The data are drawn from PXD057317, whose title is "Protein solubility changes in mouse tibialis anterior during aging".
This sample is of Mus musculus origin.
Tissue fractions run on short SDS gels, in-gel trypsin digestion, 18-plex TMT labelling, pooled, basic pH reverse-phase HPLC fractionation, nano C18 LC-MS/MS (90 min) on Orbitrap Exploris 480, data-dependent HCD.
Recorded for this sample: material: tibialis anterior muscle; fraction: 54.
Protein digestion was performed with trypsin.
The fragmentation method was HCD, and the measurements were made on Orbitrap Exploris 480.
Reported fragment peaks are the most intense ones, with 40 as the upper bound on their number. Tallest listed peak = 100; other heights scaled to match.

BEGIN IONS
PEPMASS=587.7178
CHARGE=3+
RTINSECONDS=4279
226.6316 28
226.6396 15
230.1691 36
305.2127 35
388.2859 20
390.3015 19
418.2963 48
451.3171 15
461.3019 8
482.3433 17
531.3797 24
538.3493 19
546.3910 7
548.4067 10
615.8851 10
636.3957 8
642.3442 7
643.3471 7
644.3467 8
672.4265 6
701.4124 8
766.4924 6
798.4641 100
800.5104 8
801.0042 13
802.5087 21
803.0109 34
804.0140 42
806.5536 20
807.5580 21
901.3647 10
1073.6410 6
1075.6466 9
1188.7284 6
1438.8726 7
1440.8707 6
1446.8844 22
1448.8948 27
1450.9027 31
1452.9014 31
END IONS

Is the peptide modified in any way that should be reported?
Yes. Reportable: a TMTpro tag on the N-terminus, a TMTpro tag on K3 and a TMTpro tag on K7.

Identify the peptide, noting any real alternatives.
(tmtpro)-IIK(tmtpro)PYSK(tmtpro)
P(correct): 99%
Alternatives: none found

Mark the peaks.
798.4641: y4 | 418.2963: b1 | 305.2127: tag ion | 531.3797: b2 | 390.3015: a1 | 538.3493: y2 | 482.3433: b3++ | 451.3171: y1 | 615.8851: y5++ | 701.4124: y3 | 672.4265: y6++

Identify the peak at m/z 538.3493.
m/z 538.3493 is identified as y2, representing the last 2 residues (SK), charge 1+.

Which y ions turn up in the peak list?
y1, y2, y3, y4, y5 and y6.

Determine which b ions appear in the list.
b1, b2 and b3.